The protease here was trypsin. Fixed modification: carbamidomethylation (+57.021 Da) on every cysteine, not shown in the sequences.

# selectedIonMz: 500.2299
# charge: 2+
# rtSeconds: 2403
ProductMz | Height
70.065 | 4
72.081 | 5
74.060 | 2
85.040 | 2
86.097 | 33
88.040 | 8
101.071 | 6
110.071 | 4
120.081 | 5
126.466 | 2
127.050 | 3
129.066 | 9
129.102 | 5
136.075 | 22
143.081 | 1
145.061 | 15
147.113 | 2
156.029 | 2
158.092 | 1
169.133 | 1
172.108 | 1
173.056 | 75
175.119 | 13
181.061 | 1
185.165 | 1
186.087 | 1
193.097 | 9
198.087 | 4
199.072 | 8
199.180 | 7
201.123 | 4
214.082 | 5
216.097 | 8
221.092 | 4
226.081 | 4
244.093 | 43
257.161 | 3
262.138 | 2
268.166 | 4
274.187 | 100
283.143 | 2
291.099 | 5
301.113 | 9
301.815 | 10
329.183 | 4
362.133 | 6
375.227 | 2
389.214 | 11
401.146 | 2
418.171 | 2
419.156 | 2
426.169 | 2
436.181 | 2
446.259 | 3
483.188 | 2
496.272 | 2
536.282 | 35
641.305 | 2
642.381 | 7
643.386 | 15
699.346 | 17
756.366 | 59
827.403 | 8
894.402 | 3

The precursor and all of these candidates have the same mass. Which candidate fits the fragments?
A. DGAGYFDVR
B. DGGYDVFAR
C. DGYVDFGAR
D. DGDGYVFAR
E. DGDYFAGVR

(A)

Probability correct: 99%
Annotated peaks:
  274.187 y2
  173.056 b2
  756.366 y6
  244.093 b3
  536.282 y4
  136.075 imm(Y)
  699.346 y5
  145.061 a2
  175.119 y1
  389.214 y3
  301.113 b4
  193.097 internal GY-CO
  129.066 internal GA
  216.097 a3
  88.040 a1
  827.403 y7
  101.071 internal GA-CO
  72.081 imm(V)
  120.081 imm(F)
  221.092 internal GY
  226.081 b3-H2O
  257.161 y2-NH3
  483.188 internal GYFD
  426.169 internal YFD
  186.087 internal GAG
  158.092 y1-NH3